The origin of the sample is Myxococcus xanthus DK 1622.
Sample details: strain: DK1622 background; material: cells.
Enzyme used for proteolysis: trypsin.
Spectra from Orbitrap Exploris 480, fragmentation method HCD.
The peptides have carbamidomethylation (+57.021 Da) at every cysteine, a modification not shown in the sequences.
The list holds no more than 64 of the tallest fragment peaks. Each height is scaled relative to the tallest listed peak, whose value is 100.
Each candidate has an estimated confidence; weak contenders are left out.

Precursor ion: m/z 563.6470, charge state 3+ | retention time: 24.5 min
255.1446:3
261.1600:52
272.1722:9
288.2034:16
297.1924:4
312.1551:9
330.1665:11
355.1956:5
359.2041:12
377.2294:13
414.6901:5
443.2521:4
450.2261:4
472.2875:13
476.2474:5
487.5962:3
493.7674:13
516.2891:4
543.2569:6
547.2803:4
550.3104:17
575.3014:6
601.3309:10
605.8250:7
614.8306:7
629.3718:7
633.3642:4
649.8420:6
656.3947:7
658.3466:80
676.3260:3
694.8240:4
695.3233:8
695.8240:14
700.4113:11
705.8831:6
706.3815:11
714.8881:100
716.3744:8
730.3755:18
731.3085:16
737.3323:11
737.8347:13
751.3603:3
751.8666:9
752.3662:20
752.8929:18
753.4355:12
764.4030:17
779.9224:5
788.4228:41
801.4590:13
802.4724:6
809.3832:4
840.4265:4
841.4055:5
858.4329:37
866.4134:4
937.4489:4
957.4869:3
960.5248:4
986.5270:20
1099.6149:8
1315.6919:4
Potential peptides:
1) IFISELKQEELSPR - 0.99
Precursor error: +2.8 ppm | Intensity explained: 62% | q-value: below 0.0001 | From protein: 2-oxoadipate dioxygenase/decarboxylase (MXAN_0331, Q1DFG8) | Location: 91-104 | Order not shown by the fragments: P13-R14
Peak assignments:
- 255.1446: y2-NH3+
- 261.1600: b2+
- 272.1722: y2+
- 312.1551: int. ISE-H2O
- 330.1665: int. ISE
- 359.2041: y3+
- 443.2521: int. ISEL
- 472.2875: y4+
- 493.7674: y8++
- 550.3104: y9++
- 601.3309: y5+
- 605.8250: y10-H2O++
- 614.8306: y10++
- 658.3466: y11++
- 705.8831: y12-H2O++
- 706.3815: y12-NH3++
- 714.8881: y12++
- 730.3755: y6+
- 788.4228: y13++
- 840.4265: y7-H2O+
- 841.4055: y7-NH3+
- 858.4329: y7+
- 986.5270: y8+
- 1099.6149: y9+
- 1315.6919: y11+
Looks chimeric with: GGPLTALVQNR, 2+, precursor 563.32. Ions: y4+ 516.2891, y5+ 629.3718, y6+ 700.4113, y7+ 801.4590